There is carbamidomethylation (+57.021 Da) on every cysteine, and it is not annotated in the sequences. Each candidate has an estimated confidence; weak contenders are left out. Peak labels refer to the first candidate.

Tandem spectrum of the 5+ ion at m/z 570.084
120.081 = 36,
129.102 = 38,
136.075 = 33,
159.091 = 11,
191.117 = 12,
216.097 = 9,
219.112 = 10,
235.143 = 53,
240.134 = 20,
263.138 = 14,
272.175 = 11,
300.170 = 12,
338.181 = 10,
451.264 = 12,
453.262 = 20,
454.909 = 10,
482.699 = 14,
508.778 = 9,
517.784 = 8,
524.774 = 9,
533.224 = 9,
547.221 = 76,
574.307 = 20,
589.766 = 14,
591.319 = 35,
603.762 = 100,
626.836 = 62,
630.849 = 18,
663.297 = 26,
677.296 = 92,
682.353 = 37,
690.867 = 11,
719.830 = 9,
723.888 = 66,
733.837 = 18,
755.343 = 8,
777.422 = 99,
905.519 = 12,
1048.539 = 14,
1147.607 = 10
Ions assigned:
- y2 +YR, 338.181
- y3 +I, 451.264
- y6 +PTQ, 777.422
- y7 +K, 905.519
- y7 2+, 453.262
- y8 2+ +E, 517.784
- y9 2+ +F, 591.319
- y10 2+ +A, 626.836
- y11 2+ +Q, 690.867
- b8 2+, 482.699
- b9 2+ +E, 547.221
- b10 2+ +L, 603.762
- b11 2+ +F, 677.296
- b12 2+ +L, 733.837
- y8-H2O 2+, 508.778
- y11-NH3 2+, 682.353
- AF-CO internal, 191.117
- AF internal, 219.112
- F immonium, 120.081
- Y immonium, 136.075
Ranked matches: {"M(ox)EHVQADHELFLQAFEKPTQIYR": 0.99}
Elemental formula: C128H192N34O38S
Calculated monoisotopic mass: 2845.3857 Da
Share of listed intensity explained: 65%
Backbone bonds with an ion: 12 of 22
Protein: Polycomb protein SUZ12 (SUZ12, Q15022)
Position in protein: 76-98
Protein's organism: Homo sapiens
Precursor neutral mass: 2845.384 Da
Residues whose order the peaks leave open: M1-H8, P18-Q20, Y22-R23

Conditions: Sample species: Homo sapiens. Digestion of the proteins employed trypsin. Frag. method: HCD.